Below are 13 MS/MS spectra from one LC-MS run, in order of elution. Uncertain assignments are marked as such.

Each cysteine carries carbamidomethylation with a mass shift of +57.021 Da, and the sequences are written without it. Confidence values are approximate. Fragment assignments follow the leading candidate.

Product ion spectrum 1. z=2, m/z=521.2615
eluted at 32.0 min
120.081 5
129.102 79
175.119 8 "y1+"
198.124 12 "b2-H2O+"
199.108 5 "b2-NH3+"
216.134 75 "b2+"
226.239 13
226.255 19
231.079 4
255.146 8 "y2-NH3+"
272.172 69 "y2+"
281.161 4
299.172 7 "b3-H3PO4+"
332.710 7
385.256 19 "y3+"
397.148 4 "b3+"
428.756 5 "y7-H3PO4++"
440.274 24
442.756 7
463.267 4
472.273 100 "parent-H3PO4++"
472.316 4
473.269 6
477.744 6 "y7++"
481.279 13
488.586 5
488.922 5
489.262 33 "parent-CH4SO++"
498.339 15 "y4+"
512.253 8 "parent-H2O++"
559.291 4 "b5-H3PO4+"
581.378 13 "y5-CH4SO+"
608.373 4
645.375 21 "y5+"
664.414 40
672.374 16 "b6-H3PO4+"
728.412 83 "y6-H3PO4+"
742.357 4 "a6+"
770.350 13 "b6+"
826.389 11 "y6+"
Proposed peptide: SKT(ph)M(ox)LLPR (high)

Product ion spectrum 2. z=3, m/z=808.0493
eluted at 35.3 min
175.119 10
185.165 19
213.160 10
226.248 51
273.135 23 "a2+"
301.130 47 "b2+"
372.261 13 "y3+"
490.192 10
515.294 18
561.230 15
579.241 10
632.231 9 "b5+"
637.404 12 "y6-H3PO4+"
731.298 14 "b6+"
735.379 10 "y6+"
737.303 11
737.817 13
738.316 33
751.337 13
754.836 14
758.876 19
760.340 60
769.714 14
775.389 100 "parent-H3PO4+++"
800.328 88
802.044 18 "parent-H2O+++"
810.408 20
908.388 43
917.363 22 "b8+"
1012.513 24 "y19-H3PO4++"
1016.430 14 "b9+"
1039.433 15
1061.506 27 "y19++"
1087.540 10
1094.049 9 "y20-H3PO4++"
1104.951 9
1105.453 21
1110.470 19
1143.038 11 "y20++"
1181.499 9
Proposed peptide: HYSEDVGEVQASQEKPVS(ph)PKK (fairly high)

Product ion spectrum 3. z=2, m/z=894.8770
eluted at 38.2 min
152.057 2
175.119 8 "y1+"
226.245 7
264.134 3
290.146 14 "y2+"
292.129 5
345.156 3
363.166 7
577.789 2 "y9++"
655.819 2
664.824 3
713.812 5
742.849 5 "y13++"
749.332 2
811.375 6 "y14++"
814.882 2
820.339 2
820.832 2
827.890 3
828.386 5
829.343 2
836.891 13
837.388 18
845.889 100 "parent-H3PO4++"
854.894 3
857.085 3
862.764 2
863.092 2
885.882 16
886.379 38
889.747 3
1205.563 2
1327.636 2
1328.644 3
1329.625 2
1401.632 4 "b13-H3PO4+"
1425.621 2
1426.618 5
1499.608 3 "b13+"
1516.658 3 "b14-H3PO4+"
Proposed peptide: S(ph)HGTGDNWPRPVDDR (fairly high)

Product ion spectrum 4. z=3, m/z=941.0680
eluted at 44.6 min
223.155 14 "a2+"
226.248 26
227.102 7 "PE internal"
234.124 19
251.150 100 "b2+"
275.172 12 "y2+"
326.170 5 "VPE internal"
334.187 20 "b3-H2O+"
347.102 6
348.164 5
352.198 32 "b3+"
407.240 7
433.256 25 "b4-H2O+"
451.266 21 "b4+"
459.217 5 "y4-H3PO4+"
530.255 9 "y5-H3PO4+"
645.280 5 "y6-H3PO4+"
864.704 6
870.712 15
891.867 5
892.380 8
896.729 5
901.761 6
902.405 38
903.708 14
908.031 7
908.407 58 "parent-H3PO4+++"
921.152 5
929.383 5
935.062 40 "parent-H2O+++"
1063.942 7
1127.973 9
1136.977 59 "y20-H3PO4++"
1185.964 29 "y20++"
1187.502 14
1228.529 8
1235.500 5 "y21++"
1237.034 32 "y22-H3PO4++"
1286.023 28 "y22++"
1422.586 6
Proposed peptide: LHTVPEVAEEEGDKDEYHDAS(ph)DKQ (fairly high)

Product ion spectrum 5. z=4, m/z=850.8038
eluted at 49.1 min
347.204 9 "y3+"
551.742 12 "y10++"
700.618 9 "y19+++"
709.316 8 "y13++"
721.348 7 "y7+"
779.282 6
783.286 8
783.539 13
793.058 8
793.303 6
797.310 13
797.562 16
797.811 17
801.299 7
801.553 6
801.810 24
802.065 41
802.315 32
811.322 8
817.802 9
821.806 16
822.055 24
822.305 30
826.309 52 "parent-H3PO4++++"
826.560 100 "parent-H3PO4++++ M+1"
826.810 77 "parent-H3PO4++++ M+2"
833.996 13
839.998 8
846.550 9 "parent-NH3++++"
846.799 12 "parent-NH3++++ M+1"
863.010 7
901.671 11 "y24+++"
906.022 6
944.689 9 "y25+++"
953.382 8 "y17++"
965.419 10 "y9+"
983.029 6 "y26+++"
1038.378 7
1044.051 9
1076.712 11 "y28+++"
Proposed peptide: TAS(ph)NDESSS(ph)FDGHDEEDSVEHDESTADTAR (very low); alternatively TAS(ph)NDES(ph)SSFDGHDEEDSVEHDESTADTAR (very low); alternatively TAS(ph)NDESS(ph)SFDGHDEEDSVEHDESTADTAR (very low); alternatively TASNDES(ph)SS(ph)FDGHDEEDSVEHDESTADTAR (very low)

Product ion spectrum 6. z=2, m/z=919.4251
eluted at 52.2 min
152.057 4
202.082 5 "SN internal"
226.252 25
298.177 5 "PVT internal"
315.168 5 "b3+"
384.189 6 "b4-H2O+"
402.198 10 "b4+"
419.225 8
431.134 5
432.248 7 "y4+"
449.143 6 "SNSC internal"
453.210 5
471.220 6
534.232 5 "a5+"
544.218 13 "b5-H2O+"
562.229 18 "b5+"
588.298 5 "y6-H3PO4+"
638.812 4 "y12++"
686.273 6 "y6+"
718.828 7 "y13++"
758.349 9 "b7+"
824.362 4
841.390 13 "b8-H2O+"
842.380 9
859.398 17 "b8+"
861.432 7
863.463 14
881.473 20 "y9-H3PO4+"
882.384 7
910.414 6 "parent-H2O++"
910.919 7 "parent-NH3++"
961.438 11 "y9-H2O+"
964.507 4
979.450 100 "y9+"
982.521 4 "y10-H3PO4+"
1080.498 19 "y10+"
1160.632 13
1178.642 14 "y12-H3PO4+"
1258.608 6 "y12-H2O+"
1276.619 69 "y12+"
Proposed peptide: ISNSCPVTPPVSS(ph)PTSK (low); alternatively ISNSCPVTPPVS(ph)SPTSK (very low)

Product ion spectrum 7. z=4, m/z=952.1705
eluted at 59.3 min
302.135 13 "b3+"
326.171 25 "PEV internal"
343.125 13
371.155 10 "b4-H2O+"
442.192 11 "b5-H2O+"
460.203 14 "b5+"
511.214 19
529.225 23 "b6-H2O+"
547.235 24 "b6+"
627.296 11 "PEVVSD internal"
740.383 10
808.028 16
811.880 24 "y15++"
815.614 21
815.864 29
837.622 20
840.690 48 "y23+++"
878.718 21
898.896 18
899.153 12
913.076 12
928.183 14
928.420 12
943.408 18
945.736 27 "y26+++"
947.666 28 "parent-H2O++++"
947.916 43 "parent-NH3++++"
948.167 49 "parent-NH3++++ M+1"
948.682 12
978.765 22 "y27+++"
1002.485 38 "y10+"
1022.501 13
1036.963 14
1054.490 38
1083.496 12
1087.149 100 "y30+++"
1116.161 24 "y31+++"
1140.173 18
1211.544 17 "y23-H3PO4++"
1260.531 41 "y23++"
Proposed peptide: VDSSASPEVVSDLPPSS(ph)PKGS(ph)PDRHDPSTSSPSPSR (low); alternatively VDSSASPEVVSDLPPS(ph)SPKGS(ph)PDRHDPSTSSPSPSR (very low); alternatively VDSSASPEVVSDLPPS(ph)S(ph)PKGSPDRHDPSTSSPSPSR (very low)

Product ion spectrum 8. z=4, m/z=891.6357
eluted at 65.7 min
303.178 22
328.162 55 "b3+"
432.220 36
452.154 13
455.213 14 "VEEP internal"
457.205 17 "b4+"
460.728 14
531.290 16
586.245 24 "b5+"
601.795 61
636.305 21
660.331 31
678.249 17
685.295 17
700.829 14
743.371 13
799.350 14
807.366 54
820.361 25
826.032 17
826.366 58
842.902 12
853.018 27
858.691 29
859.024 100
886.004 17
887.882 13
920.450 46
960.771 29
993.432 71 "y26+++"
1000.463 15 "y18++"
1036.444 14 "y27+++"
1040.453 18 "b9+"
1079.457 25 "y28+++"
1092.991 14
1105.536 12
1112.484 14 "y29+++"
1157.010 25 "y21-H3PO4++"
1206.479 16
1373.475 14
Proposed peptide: NNVEEPEVEIES(ph)DSETDVEGHQGDKIEAQEK (low); alternatively NNVEEPEVEIESDS(ph)ETDVEGHQGDKIEAQEK (very low)

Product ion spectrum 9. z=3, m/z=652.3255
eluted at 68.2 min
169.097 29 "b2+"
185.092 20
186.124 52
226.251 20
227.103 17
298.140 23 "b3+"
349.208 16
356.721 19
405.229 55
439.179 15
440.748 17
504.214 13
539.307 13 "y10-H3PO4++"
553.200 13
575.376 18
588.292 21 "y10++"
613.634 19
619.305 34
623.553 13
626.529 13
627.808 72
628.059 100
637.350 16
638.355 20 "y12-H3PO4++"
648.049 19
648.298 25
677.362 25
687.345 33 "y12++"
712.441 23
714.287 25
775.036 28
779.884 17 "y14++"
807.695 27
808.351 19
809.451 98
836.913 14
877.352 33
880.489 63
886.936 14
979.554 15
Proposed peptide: APEVNAPTPVSLS(ph)PKPDR (medium); alternatively APEVNAPTPVS(ph)LSPKPDR (very low)

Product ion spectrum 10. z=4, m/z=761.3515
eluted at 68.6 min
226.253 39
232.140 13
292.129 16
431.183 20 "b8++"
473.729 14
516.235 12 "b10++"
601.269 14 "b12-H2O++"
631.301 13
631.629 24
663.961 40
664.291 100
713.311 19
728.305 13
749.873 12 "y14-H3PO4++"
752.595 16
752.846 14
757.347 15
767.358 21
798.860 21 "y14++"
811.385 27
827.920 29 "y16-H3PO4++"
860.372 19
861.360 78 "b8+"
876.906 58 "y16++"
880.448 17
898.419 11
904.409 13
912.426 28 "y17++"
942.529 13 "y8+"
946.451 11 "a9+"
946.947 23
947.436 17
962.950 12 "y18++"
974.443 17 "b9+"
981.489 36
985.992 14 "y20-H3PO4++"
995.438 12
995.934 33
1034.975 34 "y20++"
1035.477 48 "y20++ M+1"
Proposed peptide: KEETDSNGIGSTAGVDSGDIS(ph)PVDDIQKK (medium); alternatively KEETDSNGIGSTAGVDS(ph)GDISPVDDIQKK (very low)

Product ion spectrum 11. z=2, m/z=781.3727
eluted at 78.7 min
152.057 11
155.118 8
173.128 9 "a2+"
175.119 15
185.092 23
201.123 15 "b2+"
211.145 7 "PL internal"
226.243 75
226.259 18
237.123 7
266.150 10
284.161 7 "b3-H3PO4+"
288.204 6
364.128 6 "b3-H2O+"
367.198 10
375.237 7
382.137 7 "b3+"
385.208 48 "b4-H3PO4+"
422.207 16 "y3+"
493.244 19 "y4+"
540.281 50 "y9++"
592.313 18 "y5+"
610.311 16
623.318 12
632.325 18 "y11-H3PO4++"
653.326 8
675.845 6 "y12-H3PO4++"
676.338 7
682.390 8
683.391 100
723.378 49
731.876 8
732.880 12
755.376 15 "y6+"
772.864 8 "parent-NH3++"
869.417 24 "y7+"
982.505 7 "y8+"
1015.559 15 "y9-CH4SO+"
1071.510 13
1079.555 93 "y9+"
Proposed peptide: LST(ph)TPLNYVAM(ox)QK (fairly high)

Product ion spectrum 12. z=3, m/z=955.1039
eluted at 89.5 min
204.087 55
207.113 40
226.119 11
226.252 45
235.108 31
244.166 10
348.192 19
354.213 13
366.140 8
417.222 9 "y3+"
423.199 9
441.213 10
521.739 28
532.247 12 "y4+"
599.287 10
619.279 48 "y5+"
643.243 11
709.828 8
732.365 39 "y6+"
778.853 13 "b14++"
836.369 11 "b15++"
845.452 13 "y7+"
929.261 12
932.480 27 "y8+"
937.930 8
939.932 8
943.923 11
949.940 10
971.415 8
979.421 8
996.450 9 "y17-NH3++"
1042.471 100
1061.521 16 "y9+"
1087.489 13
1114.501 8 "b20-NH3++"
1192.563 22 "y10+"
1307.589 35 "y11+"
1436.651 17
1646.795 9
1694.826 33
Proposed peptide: VAMTHPM(ox)AVTNCNIDMESLISDQNR (low); alternatively VAM(ox)THPMAVTNCNIDMESLISDQNR (low)

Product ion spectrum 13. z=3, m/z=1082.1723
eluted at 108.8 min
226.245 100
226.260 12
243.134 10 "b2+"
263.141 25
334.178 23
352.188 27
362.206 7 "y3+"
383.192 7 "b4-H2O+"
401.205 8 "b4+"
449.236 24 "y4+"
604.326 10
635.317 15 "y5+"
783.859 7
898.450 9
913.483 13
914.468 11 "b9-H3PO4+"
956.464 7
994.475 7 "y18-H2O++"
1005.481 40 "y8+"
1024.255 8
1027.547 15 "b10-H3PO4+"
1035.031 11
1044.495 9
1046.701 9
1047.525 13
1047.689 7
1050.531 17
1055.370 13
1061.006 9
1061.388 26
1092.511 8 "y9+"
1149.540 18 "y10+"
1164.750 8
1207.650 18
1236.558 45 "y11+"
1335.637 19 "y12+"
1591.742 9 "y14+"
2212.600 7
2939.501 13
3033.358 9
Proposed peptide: LEASPSFS(ph)LLNAQQSQQVSGSPSWWSQSK (low); alternatively LEASPS(ph)FSLLNAQQSQQVSGSPSWWSQSK (very low); alternatively LEAS(ph)PSFSLLNAQQSQQVSGSPSWWSQSK (very low); alternatively LEASPSFSLLNAQQS(ph)QQVSGSPSWWSQSK (very low)

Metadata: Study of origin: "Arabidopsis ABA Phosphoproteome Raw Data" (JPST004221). The sample was taken from Arabidopsis thaliana. Sample details: strain: Col-0; genotype: wild type; material: root; treatment: abscisic acid (ABA); dose: 50 µM; time: 0 min; extract: phosphopeptide enrichment (HAMMOC). The proteins underwent trypsin digestion. Spectra from Q Exactive, fragmentation method HCD.